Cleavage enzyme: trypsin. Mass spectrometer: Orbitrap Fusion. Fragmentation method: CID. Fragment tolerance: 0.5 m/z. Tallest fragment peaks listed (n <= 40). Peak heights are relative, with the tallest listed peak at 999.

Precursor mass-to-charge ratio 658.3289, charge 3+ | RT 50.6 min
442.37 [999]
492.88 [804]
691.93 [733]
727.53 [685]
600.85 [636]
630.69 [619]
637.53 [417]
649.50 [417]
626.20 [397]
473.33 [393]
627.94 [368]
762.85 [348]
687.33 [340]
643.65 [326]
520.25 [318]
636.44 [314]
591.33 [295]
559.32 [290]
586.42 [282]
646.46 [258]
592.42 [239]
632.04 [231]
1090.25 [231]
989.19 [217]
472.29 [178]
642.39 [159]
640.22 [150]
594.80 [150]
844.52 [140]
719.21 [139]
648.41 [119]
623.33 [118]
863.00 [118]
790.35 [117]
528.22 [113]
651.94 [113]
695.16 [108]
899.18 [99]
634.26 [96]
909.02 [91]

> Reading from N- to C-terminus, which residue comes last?
K = lysine.

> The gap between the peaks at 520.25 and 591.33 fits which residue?
The gap is 71.08, which matches alanine (A), residue mass 71.04.

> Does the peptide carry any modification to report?
Yes, acetylation on the N-terminus and a TMT 6/10/11-plex tag on K17.

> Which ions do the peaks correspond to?
- 492.88: y7(2+)
- 528.22: y8(2+)
- 627.94: y10(2+)
- 691.93: y12(2+)
- 727.53: y13(2+)
- 762.85: y14(2+)
- 600.85: y16(3+)
- 520.25: b4
- 591.33: b5
- 719.21: b7
- 790.35: b8
- 989.19: b10
- 1090.25: b11
- 637.53: b13(2+)

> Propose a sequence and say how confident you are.
1) [Acetyl]-MFQAAGAAQATPSHDAK[TMT6plex]: 99%

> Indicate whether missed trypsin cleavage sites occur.
No, none.

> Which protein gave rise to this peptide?
LIM domain-containing protein 2 (LIMD2, Q9BT23), residues 1 to 17.